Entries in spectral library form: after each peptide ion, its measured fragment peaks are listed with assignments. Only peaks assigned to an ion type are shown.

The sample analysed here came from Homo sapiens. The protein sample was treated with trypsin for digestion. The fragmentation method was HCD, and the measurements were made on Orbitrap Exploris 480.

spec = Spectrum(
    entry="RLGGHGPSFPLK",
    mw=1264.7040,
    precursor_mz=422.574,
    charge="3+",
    masses=[120.081, 129.102, 130.086, 147.113, 260.197, 261.151, 289.661, 357.249, 372.698, 381.704, 384.235, 446.232, 455.237, 521.295, 578.316, 591.350, 688.404, 744.390, 745.427, 762.402, 881.472, 909.469],
    heights=[100, 62, 60, 62, 13, 27, 16, 21, 37, 30, 29, 51, 24, 14, 15, 6, 6, 2, 8, 2, 8, 10],
    ann=["F immonium", "y1-H2O", "y1-NH3", "y1", "y2", "b5++", "b6++", "y3", "b8-H2O++", "b8++", "b4", "b9-H2O++", "b9++", "b5", "b6", "y5", "y6", "b8-H2O", "y7", "b8", "a9", "b9"]
)
Confidence in the match: confident